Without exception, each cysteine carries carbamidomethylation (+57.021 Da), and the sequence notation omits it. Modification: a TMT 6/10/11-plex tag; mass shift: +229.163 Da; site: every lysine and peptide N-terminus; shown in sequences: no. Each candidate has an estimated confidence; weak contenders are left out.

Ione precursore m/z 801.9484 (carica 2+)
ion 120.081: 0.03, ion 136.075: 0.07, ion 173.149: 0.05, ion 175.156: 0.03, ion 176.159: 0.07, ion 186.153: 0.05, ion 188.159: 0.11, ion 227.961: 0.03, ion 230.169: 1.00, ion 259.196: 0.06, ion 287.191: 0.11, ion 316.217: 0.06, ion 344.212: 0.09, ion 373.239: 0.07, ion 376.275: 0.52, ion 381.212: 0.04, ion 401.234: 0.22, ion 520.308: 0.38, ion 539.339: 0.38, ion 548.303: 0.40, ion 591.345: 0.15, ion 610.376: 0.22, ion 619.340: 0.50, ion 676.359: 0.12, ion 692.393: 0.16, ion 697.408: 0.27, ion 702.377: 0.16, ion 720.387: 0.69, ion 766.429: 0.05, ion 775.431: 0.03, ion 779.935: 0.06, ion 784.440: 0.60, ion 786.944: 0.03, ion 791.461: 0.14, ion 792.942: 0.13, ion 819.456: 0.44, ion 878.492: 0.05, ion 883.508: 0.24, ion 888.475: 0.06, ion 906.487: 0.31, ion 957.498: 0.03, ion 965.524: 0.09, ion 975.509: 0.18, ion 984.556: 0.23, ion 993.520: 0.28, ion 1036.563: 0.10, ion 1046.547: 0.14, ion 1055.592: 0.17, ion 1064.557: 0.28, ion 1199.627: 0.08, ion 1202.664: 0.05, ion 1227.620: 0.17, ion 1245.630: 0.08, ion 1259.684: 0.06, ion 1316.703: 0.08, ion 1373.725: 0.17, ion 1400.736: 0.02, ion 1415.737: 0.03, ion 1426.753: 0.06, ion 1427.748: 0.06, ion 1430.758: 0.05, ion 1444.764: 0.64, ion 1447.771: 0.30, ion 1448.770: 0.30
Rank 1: GGGFATVSSAYK
Estimated confidence: 99%
Mods: only the fixed ones
Elemental formula: C67[13C]8H117N15[15N]2O21
Mass error: +0.2 ppm
Share of listed intensity explained: 80%
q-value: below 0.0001
Precursor neutral mass: 1601.882 Da
Stretches of unproven order: none
Peak annotations: {"230.169": "tag ion", "720.387": "b6", "784.440": "y5", "376.275": "y1", "619.340": "b5", "819.456": "b7", "548.303": "b4", "539.339": "y2", "520.308": "a4", "906.487": "b8", "1064.557": "b10", "993.520": "b9", "697.408": "y4", "883.508": "y6", "984.556": "y7", "401.234": "b3", "610.376": "y3", "975.509": "b9-H2O", "1055.592": "y8", "1227.620": "b11", "702.377": "b6-H2O", "692.393": "a6", "591.345": "a5", "791.461": "a7", "1046.547": "b10-H2O", "792.942": "precursor-H2O++", "287.191": "b1", "1036.563": "a10", "344.212": "b2", "965.524": "a9", "1316.703": "y11", "1199.627": "a11", "373.239": "a3", "136.075": "imm Y", "259.196": "a1", "316.217": "a2", "888.475": "b8-H2O", "1259.684": "y10", "766.429": "y5-H2O", "878.492": "a8", "1202.664": "y9", "120.081": "imm F"}

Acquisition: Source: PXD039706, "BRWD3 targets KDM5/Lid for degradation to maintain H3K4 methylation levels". organism=Drosophila melanogaster. The sample: material: embryos; time: 18-24 h after egg laying; extract: anti-HA immunoprecipitation; mixed conditions: BRWD3-HA IP and Oregon-R control IP, 3 replicates each. Digest: trypsin. The instrument in this experiment was Orbitrap Fusion; ions were fragmented by HCD.